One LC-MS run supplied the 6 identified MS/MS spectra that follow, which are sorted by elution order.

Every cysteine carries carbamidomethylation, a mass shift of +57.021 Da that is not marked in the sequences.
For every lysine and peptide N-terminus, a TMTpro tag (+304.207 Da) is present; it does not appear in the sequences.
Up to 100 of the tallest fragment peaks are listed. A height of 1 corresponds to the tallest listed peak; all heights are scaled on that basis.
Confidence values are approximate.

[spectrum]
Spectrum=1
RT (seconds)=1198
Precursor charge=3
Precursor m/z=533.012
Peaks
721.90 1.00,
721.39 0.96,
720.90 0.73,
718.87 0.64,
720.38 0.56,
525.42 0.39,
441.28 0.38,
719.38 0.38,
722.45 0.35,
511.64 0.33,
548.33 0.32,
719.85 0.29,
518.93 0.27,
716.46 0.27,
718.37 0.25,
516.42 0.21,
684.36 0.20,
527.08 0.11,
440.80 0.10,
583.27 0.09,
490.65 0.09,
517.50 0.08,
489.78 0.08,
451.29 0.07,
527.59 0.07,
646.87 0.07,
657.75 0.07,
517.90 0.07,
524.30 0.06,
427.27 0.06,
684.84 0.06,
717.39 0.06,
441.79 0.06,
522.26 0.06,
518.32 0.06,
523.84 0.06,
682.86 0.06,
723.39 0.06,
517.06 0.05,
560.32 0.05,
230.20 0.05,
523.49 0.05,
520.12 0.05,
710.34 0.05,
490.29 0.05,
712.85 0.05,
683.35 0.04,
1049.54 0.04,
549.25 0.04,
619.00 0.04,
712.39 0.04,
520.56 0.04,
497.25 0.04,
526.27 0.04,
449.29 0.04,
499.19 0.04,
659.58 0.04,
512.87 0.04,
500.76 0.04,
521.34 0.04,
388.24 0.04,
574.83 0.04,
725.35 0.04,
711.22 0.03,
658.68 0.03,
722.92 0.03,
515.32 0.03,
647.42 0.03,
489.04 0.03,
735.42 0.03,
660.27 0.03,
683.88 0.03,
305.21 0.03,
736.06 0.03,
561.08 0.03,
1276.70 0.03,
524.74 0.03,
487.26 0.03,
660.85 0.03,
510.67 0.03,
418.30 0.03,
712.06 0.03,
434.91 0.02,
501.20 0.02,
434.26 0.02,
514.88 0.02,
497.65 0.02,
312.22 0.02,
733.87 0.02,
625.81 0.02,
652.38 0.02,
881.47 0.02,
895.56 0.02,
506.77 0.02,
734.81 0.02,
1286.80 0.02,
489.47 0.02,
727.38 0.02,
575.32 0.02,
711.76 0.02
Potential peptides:
1) GSKPAPK, 90%
Observed mass: 1596.014 Da
Marked peaks: 441.28 b3^2+; 449.29 b2; 451.29 y1; 516.42 b5-H2O^2+; 525.42 b5^2+; 527.08 parent-H2O^3+; 548.33 y2; 549.25 y2 M+1; 716.46 y4; 717.39 y4 M+1; 881.47 b3; 1049.54 b5

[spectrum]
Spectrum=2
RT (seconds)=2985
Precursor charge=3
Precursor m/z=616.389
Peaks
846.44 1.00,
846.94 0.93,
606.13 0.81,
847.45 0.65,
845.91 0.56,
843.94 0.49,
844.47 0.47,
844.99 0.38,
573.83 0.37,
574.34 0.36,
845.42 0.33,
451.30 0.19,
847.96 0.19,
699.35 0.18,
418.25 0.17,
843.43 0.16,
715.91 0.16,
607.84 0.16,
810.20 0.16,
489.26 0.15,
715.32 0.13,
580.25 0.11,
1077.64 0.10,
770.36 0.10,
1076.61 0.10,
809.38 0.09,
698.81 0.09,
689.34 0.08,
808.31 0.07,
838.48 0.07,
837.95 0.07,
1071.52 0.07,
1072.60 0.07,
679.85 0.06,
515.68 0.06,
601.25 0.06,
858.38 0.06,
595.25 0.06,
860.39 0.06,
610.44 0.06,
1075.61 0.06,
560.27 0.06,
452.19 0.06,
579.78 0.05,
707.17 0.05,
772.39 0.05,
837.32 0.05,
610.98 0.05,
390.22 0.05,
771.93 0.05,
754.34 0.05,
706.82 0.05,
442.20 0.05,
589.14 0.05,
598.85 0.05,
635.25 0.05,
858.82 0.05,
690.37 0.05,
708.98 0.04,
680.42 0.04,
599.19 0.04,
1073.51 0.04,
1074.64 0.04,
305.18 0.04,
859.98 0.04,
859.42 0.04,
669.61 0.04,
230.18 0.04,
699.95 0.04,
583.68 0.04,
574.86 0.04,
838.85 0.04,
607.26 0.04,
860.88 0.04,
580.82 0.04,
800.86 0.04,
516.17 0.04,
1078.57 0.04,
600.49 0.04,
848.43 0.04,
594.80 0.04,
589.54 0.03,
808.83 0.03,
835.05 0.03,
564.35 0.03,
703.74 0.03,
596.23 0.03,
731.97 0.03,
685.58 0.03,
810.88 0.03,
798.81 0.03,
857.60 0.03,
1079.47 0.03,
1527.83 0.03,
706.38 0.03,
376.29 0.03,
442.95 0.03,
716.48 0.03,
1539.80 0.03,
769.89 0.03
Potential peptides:
1) LAAEQFKK, 90%
Protein's organism: Homo sapiens; Observed mass: 1846.145 Da
Marked peaks: 390.22 a1; 418.25 b1; 451.30 y1; 452.19 y1 M+1; 489.26 b2; 560.27 b3; 580.25 y4^2+; 679.85 y6^2+; 689.34 b4; 690.37 b4 M+1; 699.35 b7^2+; 715.91 y7^2+

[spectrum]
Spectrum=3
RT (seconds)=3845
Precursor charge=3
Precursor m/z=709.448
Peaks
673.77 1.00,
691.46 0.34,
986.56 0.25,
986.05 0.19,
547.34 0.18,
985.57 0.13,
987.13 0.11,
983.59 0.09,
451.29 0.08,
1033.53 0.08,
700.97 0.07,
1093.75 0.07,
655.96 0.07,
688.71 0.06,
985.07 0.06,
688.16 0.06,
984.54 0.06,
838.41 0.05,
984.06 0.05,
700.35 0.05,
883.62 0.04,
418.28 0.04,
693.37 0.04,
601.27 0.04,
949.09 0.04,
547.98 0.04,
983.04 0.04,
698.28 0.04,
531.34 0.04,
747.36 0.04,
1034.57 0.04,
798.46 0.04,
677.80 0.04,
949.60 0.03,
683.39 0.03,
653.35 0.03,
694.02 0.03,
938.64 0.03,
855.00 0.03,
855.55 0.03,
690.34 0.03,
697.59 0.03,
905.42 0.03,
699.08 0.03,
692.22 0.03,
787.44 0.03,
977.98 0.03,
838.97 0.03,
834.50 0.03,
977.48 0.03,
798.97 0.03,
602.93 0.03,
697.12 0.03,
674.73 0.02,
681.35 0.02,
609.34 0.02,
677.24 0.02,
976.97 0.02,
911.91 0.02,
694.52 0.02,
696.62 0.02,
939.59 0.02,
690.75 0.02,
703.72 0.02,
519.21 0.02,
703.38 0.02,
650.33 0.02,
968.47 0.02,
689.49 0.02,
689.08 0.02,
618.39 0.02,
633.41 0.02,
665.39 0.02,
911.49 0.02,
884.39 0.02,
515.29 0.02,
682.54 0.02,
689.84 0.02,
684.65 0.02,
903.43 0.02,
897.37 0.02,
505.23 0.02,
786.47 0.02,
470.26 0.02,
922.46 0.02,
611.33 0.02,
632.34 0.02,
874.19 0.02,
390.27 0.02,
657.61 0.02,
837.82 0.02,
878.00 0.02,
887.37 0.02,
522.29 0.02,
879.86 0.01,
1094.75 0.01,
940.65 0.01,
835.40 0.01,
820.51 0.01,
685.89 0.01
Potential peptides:
1) LLSESAQPLKK, 90%
Protein's organism: Homo sapiens; Observed mass: 2125.322 Da
Marked peaks: 418.28 b1; 451.29 y1; 531.34 b2; 547.34 y4^2+; 747.36 b4; 798.46 y9^2+; 834.50 b5; 835.40 b5 M+1; 855.00 y10^2+; 883.62 y2; 905.42 b6; 1033.53 b7; 1034.57 b7 M+1; 1093.75 y4; 1094.75 y4 M+1

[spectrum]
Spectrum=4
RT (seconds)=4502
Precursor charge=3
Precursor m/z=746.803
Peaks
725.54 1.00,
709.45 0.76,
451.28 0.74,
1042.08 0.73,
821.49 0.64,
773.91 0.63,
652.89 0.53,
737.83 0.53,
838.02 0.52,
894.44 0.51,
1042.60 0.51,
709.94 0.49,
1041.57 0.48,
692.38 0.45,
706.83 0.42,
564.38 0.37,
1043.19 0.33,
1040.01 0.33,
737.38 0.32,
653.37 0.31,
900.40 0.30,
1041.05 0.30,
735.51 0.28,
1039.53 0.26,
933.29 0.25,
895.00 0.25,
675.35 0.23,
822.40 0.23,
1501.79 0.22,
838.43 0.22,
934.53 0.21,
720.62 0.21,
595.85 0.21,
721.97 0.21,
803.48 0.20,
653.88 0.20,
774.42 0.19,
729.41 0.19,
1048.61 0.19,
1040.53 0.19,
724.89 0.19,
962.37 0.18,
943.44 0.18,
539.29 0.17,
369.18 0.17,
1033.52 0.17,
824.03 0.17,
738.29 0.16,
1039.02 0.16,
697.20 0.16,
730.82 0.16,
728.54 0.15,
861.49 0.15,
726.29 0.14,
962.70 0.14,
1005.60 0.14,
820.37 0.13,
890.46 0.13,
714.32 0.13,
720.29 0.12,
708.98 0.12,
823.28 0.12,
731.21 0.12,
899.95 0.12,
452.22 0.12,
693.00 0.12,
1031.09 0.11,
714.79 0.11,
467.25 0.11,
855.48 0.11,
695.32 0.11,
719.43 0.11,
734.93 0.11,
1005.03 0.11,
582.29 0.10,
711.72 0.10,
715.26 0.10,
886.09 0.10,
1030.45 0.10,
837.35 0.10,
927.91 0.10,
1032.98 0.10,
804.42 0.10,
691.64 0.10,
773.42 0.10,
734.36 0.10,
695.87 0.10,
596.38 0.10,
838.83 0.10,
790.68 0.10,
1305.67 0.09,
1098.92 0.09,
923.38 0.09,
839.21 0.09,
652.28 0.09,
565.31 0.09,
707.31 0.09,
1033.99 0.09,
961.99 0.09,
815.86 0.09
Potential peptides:
1) KPVGSLNIEQLK, 99%
Protein's organism: Homo sapiens; Observed mass: 2237.387 Da
Marked peaks: 369.18 b1^2+; 451.28 y1; 452.22 y1 M+1; 467.25 b3^2+; 539.29 b5^2+; 564.38 y2; 565.31 y2 M+1; 595.85 b6^2+; 652.89 b7^2+; 675.35 y3-NH3; 692.38 y3; 709.94 b8^2+; 737.38 b1; 773.91 b9^2+; 803.48 y4-H2O; 821.49 y4; 822.40 y4 M+1; 838.02 b10^2+; 894.44 b11^2+; 934.53 y5; 1048.61 y6; 1305.67 y9; 1501.79 y11

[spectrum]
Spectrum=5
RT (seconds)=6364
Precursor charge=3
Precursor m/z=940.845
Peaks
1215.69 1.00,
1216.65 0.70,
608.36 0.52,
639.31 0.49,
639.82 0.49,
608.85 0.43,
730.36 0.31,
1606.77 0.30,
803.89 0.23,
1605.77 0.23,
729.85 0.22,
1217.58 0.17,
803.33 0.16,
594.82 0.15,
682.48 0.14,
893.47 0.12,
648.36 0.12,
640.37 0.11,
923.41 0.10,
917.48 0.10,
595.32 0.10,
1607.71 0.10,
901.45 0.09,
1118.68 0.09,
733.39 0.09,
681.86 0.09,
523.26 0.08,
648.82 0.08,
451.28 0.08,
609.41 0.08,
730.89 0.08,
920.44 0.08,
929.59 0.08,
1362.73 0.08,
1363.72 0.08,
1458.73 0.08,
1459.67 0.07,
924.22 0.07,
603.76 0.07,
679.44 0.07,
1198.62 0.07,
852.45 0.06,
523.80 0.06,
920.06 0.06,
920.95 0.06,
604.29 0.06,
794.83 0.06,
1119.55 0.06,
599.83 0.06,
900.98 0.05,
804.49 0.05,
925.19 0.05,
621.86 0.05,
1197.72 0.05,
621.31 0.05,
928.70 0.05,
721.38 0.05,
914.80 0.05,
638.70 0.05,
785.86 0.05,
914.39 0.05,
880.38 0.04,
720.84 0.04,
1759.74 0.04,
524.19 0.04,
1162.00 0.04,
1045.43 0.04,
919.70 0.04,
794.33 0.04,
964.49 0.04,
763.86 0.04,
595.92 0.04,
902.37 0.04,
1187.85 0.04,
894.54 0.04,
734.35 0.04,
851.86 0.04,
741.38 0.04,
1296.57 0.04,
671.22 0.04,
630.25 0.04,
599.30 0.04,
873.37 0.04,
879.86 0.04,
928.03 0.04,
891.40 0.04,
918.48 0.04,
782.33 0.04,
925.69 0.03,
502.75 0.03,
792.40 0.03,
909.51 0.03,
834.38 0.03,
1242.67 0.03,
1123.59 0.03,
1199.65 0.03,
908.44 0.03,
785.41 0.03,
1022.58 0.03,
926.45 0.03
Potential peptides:
1) SLDITTSTTAYFPPGATLNNK, 99%
Protein's organism: Homo sapiens; Observed mass: 2819.513 Da
Marked peaks: 451.28 y1; 608.36 y9^2+; 639.31 b10-H2O^2+; 648.36 b10^2+; 679.44 y3; 681.86 y10^2+; 730.36 b11^2+; 733.39 b4; 734.35 b4 M+1; 792.40 y4; 803.89 b12^2+; 834.38 b5; 851.86 b13^2+; 893.47 y5; 894.54 y5 M+1; 917.48 b6-H2O; 918.48 b6-H2O M+1; 1022.58 b7; 1118.68 y8; 1123.59 b8; 1197.72 y9-H2O; 1198.62 y9-NH3; 1199.65 y9-NH3 M+1; 1215.69 y9; 1216.65 y9 M+1; 1362.73 y10; 1363.72 y10 M+1; 1458.73 b11; 1459.67 b11 M+1; 1605.77 b12

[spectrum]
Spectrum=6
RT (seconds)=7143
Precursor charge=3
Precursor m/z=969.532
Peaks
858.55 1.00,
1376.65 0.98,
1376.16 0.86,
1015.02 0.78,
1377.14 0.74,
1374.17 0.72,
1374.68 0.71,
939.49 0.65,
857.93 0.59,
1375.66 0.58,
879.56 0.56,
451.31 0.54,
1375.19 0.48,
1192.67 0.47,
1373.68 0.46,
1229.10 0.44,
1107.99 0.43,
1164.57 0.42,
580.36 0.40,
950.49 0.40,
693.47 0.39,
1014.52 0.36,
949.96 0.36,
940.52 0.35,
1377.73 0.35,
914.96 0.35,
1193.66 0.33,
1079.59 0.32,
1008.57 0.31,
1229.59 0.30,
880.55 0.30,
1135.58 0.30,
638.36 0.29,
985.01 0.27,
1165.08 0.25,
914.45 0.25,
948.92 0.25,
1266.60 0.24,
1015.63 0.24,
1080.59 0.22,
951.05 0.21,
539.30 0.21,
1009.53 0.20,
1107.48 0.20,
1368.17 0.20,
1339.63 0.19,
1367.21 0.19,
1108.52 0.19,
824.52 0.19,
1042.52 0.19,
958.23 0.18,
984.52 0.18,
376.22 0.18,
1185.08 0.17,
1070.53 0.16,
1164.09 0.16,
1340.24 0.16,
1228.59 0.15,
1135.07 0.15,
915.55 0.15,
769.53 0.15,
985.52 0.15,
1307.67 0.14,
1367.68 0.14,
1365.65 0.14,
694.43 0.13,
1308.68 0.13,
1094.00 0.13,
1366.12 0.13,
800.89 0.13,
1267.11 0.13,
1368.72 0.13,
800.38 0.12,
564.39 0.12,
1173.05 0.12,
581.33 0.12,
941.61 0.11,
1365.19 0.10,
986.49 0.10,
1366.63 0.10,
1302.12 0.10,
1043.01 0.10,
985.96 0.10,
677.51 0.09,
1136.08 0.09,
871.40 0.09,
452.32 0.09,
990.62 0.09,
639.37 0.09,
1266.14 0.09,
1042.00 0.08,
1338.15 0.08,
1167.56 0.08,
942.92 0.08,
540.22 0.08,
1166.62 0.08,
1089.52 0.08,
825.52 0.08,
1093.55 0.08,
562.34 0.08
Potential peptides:
1) AYVWDNNKDLAEWLEK, 99%
Protein's organism: Homo sapiens; Observed mass: 2905.574 Da
Marked peaks: 376.22 b1; 451.31 y1; 452.32 y1 M+1; 539.30 b2; 540.22 b2 M+1; 562.34 y2-H2O; 580.36 y2; 581.33 y2 M+1; 638.36 b3; 639.37 b3 M+1; 693.47 y3; 694.43 y3 M+1; 800.38 b8^2+; 824.52 b4; 825.52 b4 M+1; 857.93 b9^2+; 879.56 y4; 880.55 y4 M+1; 914.96 b10^2+; 939.49 b5; 940.52 b5 M+1; 950.49 b11^2+; 985.01 y11^2+; 1008.57 y5; 1009.53 y5 M+1; 1015.02 b12^2+; 1042.00 y12^2+; 1079.59 y6; 1080.59 y6 M+1; 1107.99 b13^2+; 1135.58 y13^2+; 1164.57 b14^2+; 1167.56 b7; 1192.67 y7; 1193.66 y7 M+1; 1229.10 b15^2+; 1266.14 y15^2+; 1307.67 y8; 1308.68 y8 M+1

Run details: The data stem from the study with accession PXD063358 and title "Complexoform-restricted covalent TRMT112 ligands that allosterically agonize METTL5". Species: Homo sapiens. Chemical proteomic (activity-based protein profiling) study of bicyclopyrrolidine acrylamide stereoprobes to find proteins they engage stereoselectively in human cancer cells, leading to a TRMT112 ligand that acts only in the METTL5 complex. These runs are fractions of one TMT multiplex from protein-directed ABPP in Ramos cells pretreated with non-alkyne competitors or DMSO and then with stereomatched alkyne probes. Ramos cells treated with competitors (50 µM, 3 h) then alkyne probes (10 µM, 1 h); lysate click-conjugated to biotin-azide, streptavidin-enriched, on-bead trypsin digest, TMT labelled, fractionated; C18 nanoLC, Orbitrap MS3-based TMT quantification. Sample details: strain: Ramos; material: cells; extract: streptavidin enrichment of probe-labelled proteins (protein-directed ABPP); method: TMT multiplex, MS3, Orbitrap; multiplexed conditions: DMSO or competitors FWG-1A, FWG-1B, FWG-2A, FWG-2B (50 µM, 3 h) followed by alkyne probes FWG-3A, FWG-3B, FWG-4A, FWG-4B (10 µM, 1 h); fraction: 09. The enzyme used for digestion was trypsin. The fragmentation method was CID. Fragments were measured at unit resolution, so match them within 0.5 m/z.